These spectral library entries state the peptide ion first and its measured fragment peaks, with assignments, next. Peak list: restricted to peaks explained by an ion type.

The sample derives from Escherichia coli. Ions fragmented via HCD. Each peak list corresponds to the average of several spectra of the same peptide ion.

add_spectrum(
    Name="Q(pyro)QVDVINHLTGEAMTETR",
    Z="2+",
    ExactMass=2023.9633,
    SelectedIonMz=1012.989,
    peak_list={110.071: (31, "Imm-H"), 112.087: (4, "Imm-R-NH3"), 158.093: (5, "y1-NH3"), 175.119: (24, "y1"), 212.103: (9, "a2"), 223.156: (8, "int HL-CO"), 224.115: (6, "int NH-CO"), 240.098: (59, "b2"), 251.150: (10, "int HL"), 252.109: (15, "int NH"), 259.140: (6, "y2-NH3"), 276.167: (32, "y2"), 311.172: (13, "a3"), 314.172: (4, "int VDV"), 327.203: (6, "int VIN"), 339.166: (34, "b3"), 405.210: (5, "y3"), 426.199: (6, "a4"), 437.168: (6, "b4-NH3"), 454.193: (100, "b4"), 506.258: (8, "y4"), 525.267: (17, "a5"), 553.262: (36, "b5"), 623.299: (7, "y11^2"), 637.298: (7, "y5"), 666.347: (8, "b6"), 680.321: (5, "y12^2"), 708.335: (20, "y6"), 837.378: (6, "y7"), 889.456: (6, "a8"), 894.399: (30, "y8"), 917.449: (14, "b8"), 977.439: (5, "y9-H2O"), 995.447: (69, "y9"), 1004.482: (12, "parent-NH3^2"), 1030.535: (7, "b9"), 1090.527: (4, "y10-H2O"), 1108.531: (46, "y10"), 1245.591: (29, "y11"), 1317.645: (4, "b12"), 1342.610: (10, "y12-NH3"), 1359.634: (38, "y12"), 1455.700: (4, "y13-NH3"), 1472.718: (17, "y13")}
)
Chance of being right: 0.99

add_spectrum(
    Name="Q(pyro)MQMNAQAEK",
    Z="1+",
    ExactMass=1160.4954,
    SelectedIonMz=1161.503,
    peak_list={84.045: (6, "a1"), 101.072: (24, "Imm-Q"), 129.102: (8, "y1-H2O"), 147.112: (8, "y1"), 186.086: (5, "int NA"), 276.157: (6, "y2"), 314.143: (7, "int NAQ"), 317.129: (7, "int MNA"), 347.191: (27, "y3"), 371.138: (100, "b3"), 385.184: (6, "int NAQA"), 475.251: (26, "y4"), 502.177: (29, "b4"), 546.287: (33, "y5"), 616.221: (25, "b5"), 660.330: (18, "y6"), 687.260: (82, "b6"), 798.283: (6, "b7-NH3"), 886.354: (10, "b8")}
)
Chance of being right: 0.99

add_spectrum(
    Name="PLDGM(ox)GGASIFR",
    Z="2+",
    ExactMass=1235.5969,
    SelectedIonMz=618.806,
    peak_list={120.081: (94, "Imm-F"), 158.092: (9, "y1-NH3"), 175.119: (52, "y1"), 183.149: (100, "a2"), 211.144: (19, "b2"), 305.160: (9, "y2-NH3"), 322.188: (7, "y2"), 326.172: (15, "b3"), 383.195: (8, "b4"), 522.305: (7, "y4"), 650.363: (11, "y6"), 707.384: (43, "y7"), 790.422: (10, "y8-CH4SO"), 847.441: (59, "y9-CH4SO"), 911.437: (7, "y9"), 962.470: (74, "y10-CH4SO"), 1026.459: (11, "y10"), 1075.554: (30, "y11-CH4SO")}
)
Chance of being right: 0.99